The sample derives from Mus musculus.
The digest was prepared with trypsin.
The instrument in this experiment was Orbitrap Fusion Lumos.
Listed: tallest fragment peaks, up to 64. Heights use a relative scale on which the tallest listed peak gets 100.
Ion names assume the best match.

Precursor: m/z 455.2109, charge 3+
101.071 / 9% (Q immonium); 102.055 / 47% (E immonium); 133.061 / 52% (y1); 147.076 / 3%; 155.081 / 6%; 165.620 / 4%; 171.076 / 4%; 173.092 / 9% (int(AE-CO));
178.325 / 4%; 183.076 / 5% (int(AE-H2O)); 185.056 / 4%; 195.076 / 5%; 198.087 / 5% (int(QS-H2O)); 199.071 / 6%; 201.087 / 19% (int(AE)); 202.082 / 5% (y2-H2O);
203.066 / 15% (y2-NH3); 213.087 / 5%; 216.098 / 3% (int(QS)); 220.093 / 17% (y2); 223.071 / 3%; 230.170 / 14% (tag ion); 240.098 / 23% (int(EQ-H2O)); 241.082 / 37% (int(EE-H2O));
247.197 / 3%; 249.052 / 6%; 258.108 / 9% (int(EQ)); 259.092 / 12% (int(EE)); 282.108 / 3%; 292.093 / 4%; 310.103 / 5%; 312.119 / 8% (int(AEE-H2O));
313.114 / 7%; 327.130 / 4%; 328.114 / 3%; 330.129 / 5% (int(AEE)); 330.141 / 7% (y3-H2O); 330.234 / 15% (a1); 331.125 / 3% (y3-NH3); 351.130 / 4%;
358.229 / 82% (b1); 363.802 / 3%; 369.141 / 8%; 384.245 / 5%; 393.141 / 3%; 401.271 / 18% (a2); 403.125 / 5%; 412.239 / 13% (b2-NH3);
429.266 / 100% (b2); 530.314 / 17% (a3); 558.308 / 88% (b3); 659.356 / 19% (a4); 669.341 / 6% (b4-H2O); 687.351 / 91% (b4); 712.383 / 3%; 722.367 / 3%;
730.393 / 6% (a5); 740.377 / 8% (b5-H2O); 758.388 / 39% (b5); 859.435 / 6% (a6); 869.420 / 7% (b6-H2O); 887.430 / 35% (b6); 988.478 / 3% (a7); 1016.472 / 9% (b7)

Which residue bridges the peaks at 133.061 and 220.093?
gap=87.032; residue=serine (S); residue mass=87.032

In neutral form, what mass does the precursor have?
From (m/z − 1.00728) × 3 we get 1362.611 Da.

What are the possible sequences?
(tmt)-QAEEAEEQSN
Posterior probability: 0.99

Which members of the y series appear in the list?
y1 and y2.